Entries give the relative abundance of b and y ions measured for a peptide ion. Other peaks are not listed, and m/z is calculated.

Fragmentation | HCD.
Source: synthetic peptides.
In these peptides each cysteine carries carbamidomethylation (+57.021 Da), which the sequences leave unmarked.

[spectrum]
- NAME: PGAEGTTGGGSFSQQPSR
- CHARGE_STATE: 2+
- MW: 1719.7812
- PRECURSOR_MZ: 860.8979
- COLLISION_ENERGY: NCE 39
[155.08:875] b2
[175.12:260] y1
[226.12:1000] b3
[262.15:39] y2
[355.16:472] b4
[359.20:761] y3
[412.18:94] b5
[487.26:176] y4
[513.23:50] b6
[615.32:125] y5
[702.35:263] y6
[849.42:176] y7
[936.45:120] y8
[993.47:244] y9
[1050.50:343] y10
[1107.52:959] y11
[1208.57:784] y12
[1309.61:266] y13
[1366.63:676] y14
[1495.68:228] y15
[1566.71:68] y16
[1623.74:145] y17

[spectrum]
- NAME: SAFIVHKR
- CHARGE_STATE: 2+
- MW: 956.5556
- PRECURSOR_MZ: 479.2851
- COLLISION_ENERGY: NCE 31
[159.08:195] b2
[175.12:243] y1
[270.17:93] y4 2+
[303.21:126] y2
[306.14:471] b3
[326.72:187] y5 2+
[392.23:9] b7 2+
[400.25:654] y6 2+
[419.23:94] b4
[435.77:175] y7 2+
[440.27:476] y3
[518.30:18] b5
[539.34:1000] y4
[652.43:578] y5
[655.36:33] b6
[783.45:21] b7
[799.49:431] y6
[870.53:12] y7

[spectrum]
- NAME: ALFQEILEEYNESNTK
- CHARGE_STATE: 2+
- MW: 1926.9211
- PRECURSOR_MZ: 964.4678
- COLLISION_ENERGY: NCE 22
[147.11:65] y1
[185.13:57] b2
[248.16:162] y2
[332.20:86] b3
[362.20:163] y3
[449.24:362] y4
[460.26:148] b4
[578.28:194] y5
[589.30:557] b5
[692.32:459] y6
[702.38:816] b6
[798.87:237] y13 2+
[815.47:622] b7
[855.38:552] y7
[872.41:438] y14 2+
[928.95:9] y15 2+
[944.51:417] b8
[984.43:745] y8
[1073.55:339] b9
[1113.47:1000] y9
[1226.55:926] y10
[1236.61:171] b10
[1339.64:363] y11
[1350.66:41] b11
[1468.68:164] y12
[1479.70:99] b12
[1566.73:31] b13
[1596.74:29] y13
[1680.78:21] b14
[1743.81:6] y14
[1781.82:17] b15

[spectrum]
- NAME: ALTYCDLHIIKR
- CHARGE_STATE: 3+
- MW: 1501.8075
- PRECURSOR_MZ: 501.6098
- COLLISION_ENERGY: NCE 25
[175.12:19] y1
[185.13:130] b2
[265.19:2] y4 2+
[286.18:25] b3
[303.21:11] y2
[333.72:10] y5 2+
[390.27:53] y6 2+
[416.30:22] y3
[447.78:12] y7 2+
[449.24:1] b4
[527.79:166] y8 2+
[529.38:28] y4
[600.81:2] b10 2+
[609.33:242] y9 2+
[659.85:1000] y10 2+
[666.44:23] y5
[716.39:29] y11 2+
[724.30:1] b6
[779.53:15] y6
[894.55:13] y7
[1054.58:17] y8
[1217.65:1] y9
[1431.78:1] y11

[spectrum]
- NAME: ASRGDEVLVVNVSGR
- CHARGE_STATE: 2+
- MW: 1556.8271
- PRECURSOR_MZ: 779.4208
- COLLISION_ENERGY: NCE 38
[175.12:531] y1
[487.23:263] b5
[532.28:118] y5
[616.27:168] b6
[631.35:170] y6
[715.34:170] b7
[730.42:190] y7
[828.42:325] b8
[843.50:306] y8
[927.49:161] b9
[942.57:1000] y9
[1071.62:245] y10
[1140.60:135] b11
[1243.66:207] y12

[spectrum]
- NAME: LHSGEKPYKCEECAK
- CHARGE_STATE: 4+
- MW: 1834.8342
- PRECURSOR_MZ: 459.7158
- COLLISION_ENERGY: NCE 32
[147.11:328] y1
[218.15:68] y2
[251.15:707] b2
[338.18:109] b3
[378.18:218] y3
[395.20:63] b4
[395.51:418] y9 3+
[398.65:62] y6 2+
[438.21:62] y10 3+
[462.70:172] y7 2+
[500.23:97] y12 3+
[507.22:205] y4
[524.25:276] b5
[529.24:520] y13 3+
[544.23:285] y8 2+
[574.92:433] y14 3+
[592.76:1000] y9 2+
[636.27:188] y5
[652.34:57] b6
[656.80:150] y10 2+
[721.33:72] y11 2+
[749.84:83] y12 2+
[793.35:121] y13 2+
[796.30:445] y6
[924.39:235] y7
[1087.45:82] y8
[1184.51:94] y9

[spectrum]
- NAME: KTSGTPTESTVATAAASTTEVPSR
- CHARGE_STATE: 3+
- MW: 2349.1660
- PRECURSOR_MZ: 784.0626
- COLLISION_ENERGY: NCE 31
[175.12:301] y1
[359.20:1000] y3
[458.27:370] y4
[475.25:296] b5
[495.74:89] b10 2+
[545.27:75] b11 2+
[545.28:75] y11 2+
[587.31:330] y5
[673.35:124] b7
[688.36:371] y6
[702.35:164] b15 2+
[781.39:74] b17 2+
[789.41:359] y7
[802.39:89] b8
[876.44:693] y8
[889.43:120] b9
[947.48:538] y9
[990.47:267] b10
[1018.52:479] y10
[1089.54:277] b11
[1089.55:277] y11
[1160.58:108] b12
[1190.60:86] y12
[1261.63:174] b13
[1261.64:174] y13

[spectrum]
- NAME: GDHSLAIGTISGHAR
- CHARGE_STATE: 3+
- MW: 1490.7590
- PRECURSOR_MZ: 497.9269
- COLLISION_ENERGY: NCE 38
[173.06:14] b2
[175.12:165] y1
[192.11:50] y3 2+
[220.62:35] y4 2+
[246.16:79] y2
[264.14:107] y5 2+
[310.11:93] b3
[320.68:42] y6 2+
[383.21:65] y3
[397.15:132] b4
[399.71:15] y8 2+
[440.24:262] y4
[510.23:194] b5
[527.27:1000] y5
[581.27:334] b6
[640.35:198] y6
[659.33:11] b14 2+
[694.35:84] b7
[741.40:87] y7
[751.37:80] b8
[798.42:180] y8
[852.42:36] b9
[911.51:18] y9
[982.54:14] y10

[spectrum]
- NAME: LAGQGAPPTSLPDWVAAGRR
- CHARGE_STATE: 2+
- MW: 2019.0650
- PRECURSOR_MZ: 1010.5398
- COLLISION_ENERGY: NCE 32
[175.12:312] y1
[185.13:82] b2
[242.15:68] b3
[370.21:56] b4
[459.28:44] y4
[498.27:66] b6
[530.32:38] y5
[595.32:50] b7
[614.33:31] y11 2+
[629.38:32] y6
[713.38:88] y13 2+
[761.91:902] y14 2+
[793.42:25] b9
[797.43:131] y15 2+
[815.46:1000] y7
[825.94:119] y16 2+
[880.45:44] b10
[889.97:48] y17 2+
[918.48:129] y18 2+
[954.00:66] y19 2+
[993.54:211] b11
[1027.54:135] y9
[1140.63:40] y10
[1205.62:84] b13
[1227.66:40] y11
[1425.76:74] y13
[1522.81:210] y14
[1650.87:35] y16
[1845.96:38] b19

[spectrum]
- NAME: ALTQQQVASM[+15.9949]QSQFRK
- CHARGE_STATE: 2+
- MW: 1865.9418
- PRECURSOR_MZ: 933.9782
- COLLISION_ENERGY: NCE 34
[185.13:519] b2
[286.18:233] b3
[303.21:205] y2
[414.23:217] b4
[450.28:147] y3
[542.29:235] b5
[665.37:463] y5
[670.35:178] b6
[791.39:124] y13 2+
[793.43:299] y6
[841.92:193] y14 2+
[940.47:148] y7
[1027.50:474] y8
[1098.54:1000] y9
[1197.60:509] y10
[1325.66:476] y11
[1453.72:274] y12

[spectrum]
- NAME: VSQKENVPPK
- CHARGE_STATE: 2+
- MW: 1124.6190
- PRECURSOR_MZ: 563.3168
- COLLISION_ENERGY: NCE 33
[147.11:175] y1
[244.17:536] y2
[341.22:1000] y3
[406.24:174] y7 2+
[513.78:485] y9 2+
[686.35:231] b6
[785.42:254] b7
[811.47:224] y7

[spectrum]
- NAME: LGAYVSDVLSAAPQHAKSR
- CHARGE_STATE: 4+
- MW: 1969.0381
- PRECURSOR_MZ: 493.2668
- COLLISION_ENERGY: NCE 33
[171.11:89] b2
[175.12:54] y1
[242.15:88] b3
[262.15:35] y2
[275.16:18] y7 3+
[299.67:71] y5 2+
[363.70:41] y6 2+
[389.22:15] y11 3+
[390.25:46] y3
[405.21:87] b4
[412.23:864] y7 2+
[447.75:385] y8 2+
[461.28:90] y4
[483.27:242] y9 2+
[504.28:115] b5
[526.78:1000] y10 2+
[583.33:309] y11 2+
[591.31:14] b6
[598.34:175] y5
[632.86:30] y12 2+
[690.37:31] y13 2+
[706.34:224] b7
[726.40:66] y6
[733.89:55] y14 2+
[783.42:15] y15 2+
[805.41:100] b8
[823.45:292] y7
[894.49:40] y8
[965.53:20] y9
[1052.56:11] y10